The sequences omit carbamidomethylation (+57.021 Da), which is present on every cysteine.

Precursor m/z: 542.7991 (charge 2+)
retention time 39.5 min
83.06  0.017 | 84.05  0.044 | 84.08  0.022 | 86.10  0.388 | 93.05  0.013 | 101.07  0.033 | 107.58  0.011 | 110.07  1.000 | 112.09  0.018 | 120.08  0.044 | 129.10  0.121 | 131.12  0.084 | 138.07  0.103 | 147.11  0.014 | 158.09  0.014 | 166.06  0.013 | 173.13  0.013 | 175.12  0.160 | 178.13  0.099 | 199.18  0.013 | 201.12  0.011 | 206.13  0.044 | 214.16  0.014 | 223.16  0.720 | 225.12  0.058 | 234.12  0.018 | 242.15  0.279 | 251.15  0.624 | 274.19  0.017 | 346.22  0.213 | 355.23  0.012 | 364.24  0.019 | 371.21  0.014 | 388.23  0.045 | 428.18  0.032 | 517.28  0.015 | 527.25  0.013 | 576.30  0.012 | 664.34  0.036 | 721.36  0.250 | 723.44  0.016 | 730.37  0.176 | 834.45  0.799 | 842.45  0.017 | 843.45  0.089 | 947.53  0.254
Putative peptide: HLLGFENVR [near certain, 99%]
Mods: none
Intensity explained: 78%
Bond coverage: 8 of 8
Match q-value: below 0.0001
Order taken from the database: none
Identified fragments:
84.05  immonium E-H2O
86.10  immonium L/I
110.07  immonium H
112.09  immonium R-NH3
120.08  immonium F
158.09  y1-NH3
175.12  y1
223.16  a2
251.15  b2
274.19  y2
346.22  b3-H2O
364.24  b3
371.21  y3-NH3
388.23  y3
517.28  y4
664.34  y5
721.36  y6
834.45  y7
947.53  y8

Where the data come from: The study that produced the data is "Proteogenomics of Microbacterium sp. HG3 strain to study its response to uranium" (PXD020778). The origin of the sample is Microbacterium sp. Recorded for this sample: strain: HG3. Proteolytic enzyme: trypsin. Tandem mass spectra were obtained on Q Exactive HF.